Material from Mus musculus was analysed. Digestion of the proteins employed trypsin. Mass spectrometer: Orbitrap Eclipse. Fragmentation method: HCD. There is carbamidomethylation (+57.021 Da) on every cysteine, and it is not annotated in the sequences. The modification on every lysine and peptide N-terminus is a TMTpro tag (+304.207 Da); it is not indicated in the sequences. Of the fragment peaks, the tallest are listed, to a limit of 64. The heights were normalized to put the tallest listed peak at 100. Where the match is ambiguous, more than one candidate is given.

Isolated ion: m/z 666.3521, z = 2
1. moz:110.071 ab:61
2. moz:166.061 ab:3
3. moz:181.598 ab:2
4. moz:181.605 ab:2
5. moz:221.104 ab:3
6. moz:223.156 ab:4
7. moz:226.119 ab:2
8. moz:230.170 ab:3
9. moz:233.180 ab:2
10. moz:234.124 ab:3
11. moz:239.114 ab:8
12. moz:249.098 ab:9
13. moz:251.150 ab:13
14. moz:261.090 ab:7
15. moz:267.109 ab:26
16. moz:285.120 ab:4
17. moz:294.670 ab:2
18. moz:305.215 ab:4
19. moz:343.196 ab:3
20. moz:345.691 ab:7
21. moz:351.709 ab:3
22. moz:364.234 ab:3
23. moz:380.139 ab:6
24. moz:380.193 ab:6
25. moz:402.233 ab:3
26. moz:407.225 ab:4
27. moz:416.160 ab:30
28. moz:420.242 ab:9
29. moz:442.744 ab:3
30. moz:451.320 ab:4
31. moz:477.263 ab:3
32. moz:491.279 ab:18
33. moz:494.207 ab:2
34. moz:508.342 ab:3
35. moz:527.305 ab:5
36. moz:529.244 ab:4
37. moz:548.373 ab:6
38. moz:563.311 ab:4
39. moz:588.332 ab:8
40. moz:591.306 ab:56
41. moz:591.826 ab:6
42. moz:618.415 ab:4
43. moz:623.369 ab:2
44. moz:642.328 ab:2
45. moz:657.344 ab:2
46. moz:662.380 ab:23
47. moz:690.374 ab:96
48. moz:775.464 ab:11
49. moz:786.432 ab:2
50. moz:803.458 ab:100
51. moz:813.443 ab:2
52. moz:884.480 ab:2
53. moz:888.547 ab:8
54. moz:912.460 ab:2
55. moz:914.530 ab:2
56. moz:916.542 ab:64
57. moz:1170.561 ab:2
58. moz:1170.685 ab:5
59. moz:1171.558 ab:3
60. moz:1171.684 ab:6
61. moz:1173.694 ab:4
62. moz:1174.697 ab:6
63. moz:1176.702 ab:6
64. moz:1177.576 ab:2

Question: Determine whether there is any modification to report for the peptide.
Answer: No modifications to list.

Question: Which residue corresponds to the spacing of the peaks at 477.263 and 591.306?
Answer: Observed 114.043, residue mass 114.043, matched to asparagine (N).

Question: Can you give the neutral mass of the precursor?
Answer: Subtract 1.00728 from the m/z and multiply the result by 2: 1330.690 Da.

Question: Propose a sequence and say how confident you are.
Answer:
* DGNVLLHEM [99%]

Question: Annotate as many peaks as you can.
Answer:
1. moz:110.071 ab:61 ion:H immonium
2. moz:166.061 ab:3 ion:?
3. moz:181.598 ab:2 ion:?
4. moz:181.605 ab:2 ion:?
5. moz:221.104 ab:3 ion:?
6. moz:223.156 ab:4 ion:int(LH-CO)
7. moz:226.119 ab:2 ion:?
8. moz:230.170 ab:3 ion:?
9. moz:233.180 ab:2 ion:?
10. moz:234.124 ab:3 ion:?
11. moz:239.114 ab:8 ion:int(HE-CO)
12. moz:249.098 ab:9 ion:int(HE-H2O)
13. moz:251.150 ab:13 ion:int(LH)
14. moz:261.090 ab:7 ion:y2-H2O
15. moz:267.109 ab:26 ion:int(HE)
16. moz:285.120 ab:4 ion:?
17. moz:294.670 ab:2 ion:?
18. moz:305.215 ab:4 ion:whole tag
19. moz:343.196 ab:3 ion:?
20. moz:345.691 ab:7 ion:?
21. moz:351.709 ab:3 ion:?
22. moz:364.234 ab:3 ion:int(LLH)
23. moz:380.139 ab:6 ion:?
24. moz:380.193 ab:6 ion:int(LHE)
25. moz:402.233 ab:3 ion:?
26. moz:407.225 ab:4 ion:?
27. moz:416.160 ab:30 ion:y3
28. moz:420.242 ab:9 ion:b1
29. moz:442.744 ab:3 ion:?
30. moz:451.320 ab:4 ion:?
31. moz:477.263 ab:3 ion:b2
32. moz:491.279 ab:18 ion:?
33. moz:494.207 ab:2 ion:?
34. moz:508.342 ab:3 ion:?
35. moz:527.305 ab:5 ion:b7^2
36. moz:529.244 ab:4 ion:y4
37. moz:548.373 ab:6 ion:?
38. moz:563.311 ab:4 ion:a3
39. moz:588.332 ab:8 ion:?
40. moz:591.306 ab:56 ion:b3
41. moz:591.826 ab:6 ion:b8^2
42. moz:618.415 ab:4 ion:?
43. moz:623.369 ab:2 ion:?
44. moz:642.328 ab:2 ion:y5
45. moz:657.344 ab:2 ion:prec-H2O^2
46. moz:662.380 ab:23 ion:a4
47. moz:690.374 ab:96 ion:b4
48. moz:775.464 ab:11 ion:a5
49. moz:786.432 ab:2 ion:b5-NH3
50. moz:803.458 ab:100 ion:b5
51. moz:813.443 ab:2 ion:?
52. moz:884.480 ab:2 ion:?
53. moz:888.547 ab:8 ion:a6
54. moz:912.460 ab:2 ion:y8
55. moz:914.530 ab:2 ion:?
56. moz:916.542 ab:64 ion:b6
57. moz:1170.561 ab:2 ion:?
58. moz:1170.685 ab:5 ion:?
59. moz:1171.558 ab:3 ion:?
60. moz:1171.684 ab:6 ion:?
61. moz:1173.694 ab:4 ion:?
62. moz:1174.697 ab:6 ion:?
63. moz:1176.702 ab:6 ion:?
64. moz:1177.576 ab:2 ion:?

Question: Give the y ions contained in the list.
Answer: y3, y4, y5 and y8.

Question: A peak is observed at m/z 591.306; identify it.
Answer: For m/z 591.306, the assignment is b3: the first 3 residues (DGN), charge 1+.